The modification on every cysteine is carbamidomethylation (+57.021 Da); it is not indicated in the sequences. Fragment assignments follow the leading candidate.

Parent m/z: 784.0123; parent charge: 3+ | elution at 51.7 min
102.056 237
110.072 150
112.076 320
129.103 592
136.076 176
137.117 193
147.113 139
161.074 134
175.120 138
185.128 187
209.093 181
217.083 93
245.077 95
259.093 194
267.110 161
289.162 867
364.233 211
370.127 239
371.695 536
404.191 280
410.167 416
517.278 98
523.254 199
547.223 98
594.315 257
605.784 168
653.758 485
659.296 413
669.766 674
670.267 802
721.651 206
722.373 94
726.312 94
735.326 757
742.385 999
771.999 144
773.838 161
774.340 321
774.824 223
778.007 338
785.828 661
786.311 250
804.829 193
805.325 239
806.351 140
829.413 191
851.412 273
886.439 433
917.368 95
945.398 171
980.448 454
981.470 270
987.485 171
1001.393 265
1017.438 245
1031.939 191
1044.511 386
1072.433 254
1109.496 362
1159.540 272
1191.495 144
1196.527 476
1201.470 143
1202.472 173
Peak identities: 175.120: y1 +R, 289.162: y2 +N, 404.191: y3 +N(+0.98), 517.278: y4 +L, 742.385: y6 +PQ, 371.695: y6^2+, 829.413: y7 +S, 886.439: y8 +G, 987.485: y9 +T, 1044.511: y10 +G, 1159.540: y11 +D, 773.838: y14^2+ +EEE, 1017.438: y18^2+, 547.223: b5, 1191.495: b10, 653.758: b11^2+ +D, 804.829: b15^2+, 917.368: b17^2+ +PQ, 161.074: a2, 778.007: parent-H2O^3+, 102.056: imm(E), 805.325: b15^2+ 13C
Rank 1: GMKDDKEEEEDGTGSPQLN(+0.98)NR
Certainty: probable, 95%
Molecular formula: C92H148N28O42S | Calculated monoisotopic mass: 2349.0027 Da | Explained intensity: 36% | Bond coverage: 13 of 20 | Protein: Beta-arrestin-1 (ARRB1, P49407) | Species: Homo sapiens | Order not shown by the fragments: G1-K3, K6-E7, P16-Q17

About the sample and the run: Sample organism: Homo sapiens. Protease: trypsin. Fragmentation was carried out by HCD.